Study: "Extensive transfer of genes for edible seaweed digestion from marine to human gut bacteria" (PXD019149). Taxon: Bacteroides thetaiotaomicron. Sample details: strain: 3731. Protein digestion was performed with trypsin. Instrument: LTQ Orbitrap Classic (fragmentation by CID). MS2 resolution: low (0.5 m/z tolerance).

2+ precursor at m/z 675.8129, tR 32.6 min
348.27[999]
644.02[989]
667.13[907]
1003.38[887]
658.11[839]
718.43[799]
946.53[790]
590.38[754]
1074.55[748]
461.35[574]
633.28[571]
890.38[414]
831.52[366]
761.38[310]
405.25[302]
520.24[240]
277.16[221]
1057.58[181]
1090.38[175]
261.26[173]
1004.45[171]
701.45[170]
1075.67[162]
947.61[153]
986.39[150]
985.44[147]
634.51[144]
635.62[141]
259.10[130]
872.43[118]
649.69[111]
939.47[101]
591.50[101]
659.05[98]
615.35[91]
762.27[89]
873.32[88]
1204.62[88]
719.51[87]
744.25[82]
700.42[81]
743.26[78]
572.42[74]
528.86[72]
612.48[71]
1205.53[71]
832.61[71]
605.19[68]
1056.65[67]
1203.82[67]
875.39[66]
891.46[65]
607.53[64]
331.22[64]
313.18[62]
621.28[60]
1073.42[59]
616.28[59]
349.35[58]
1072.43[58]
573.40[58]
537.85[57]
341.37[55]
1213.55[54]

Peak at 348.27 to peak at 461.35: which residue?
The step is 113.08; leucine or isoleucine (L/I) has residue mass 113.08 and matches it.

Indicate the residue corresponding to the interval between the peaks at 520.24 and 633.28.
Between the peaks lies a gap of 113.04, matching leucine or isoleucine (L/I), for which the residue mass is 113.08.

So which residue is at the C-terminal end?
K = lysine.

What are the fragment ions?
261.26 is y2 | 348.27 is y3 | 461.35 is y4 | 590.38 is y5 | 718.43 is y6 | 831.52 is y7 | 946.53 is y8 | 1074.55 is y9 | 537.85 is y9²⁺ | 277.16 is b2 | 405.25 is b3 | 520.24 is b4 | 633.28 is b5 | 761.38 is b6 | 890.38 is b7 | 1003.38 is b8 | 1204.62 is b10 | 331.22 is y3-NH3 | 572.42 is y5-H2O | 700.42 is y6-H2O | 701.45 is y6-NH3 | 1056.65 is y9-H2O | 1057.58 is y9-NH3 | 528.86 is y9-H2O²⁺ | 259.10 is b2-H2O | 615.35 is b5-H2O | 743.26 is b6-H2O | 744.25 is b6-NH3 | 872.43 is b7-H2O | 985.44 is b8-H2O | 986.39 is b8-NH3 | 1072.43 is b9-H2O | 1073.42 is b9-NH3 | 667.13 is p-H2O²⁺ | 591.50 is y5 13C | 719.51 is y6 13C | 762.27 is b6 13C | 832.61 is y7 13C | 891.46 is b7 13C | 947.61 is y8 13C | 1004.45 is b8 13C | 1075.67 is y9 13C | 1205.53 is b10 13C

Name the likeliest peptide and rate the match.
M(+15.99)EQDLQELSNK (prob. 99%)

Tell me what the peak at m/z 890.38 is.
What appears at m/z 890.38 is b7, namely the first 7 residues (MEQDLQE), charge 1+.

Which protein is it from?
Membrane protein (BatF92_29650, A0A0P0ESH8), residues 119 to 129; the same sequence is also encoded elsewhere (other genes: 1).

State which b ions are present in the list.
b2, b3, b4, b5, b6, b7, b8 and b10.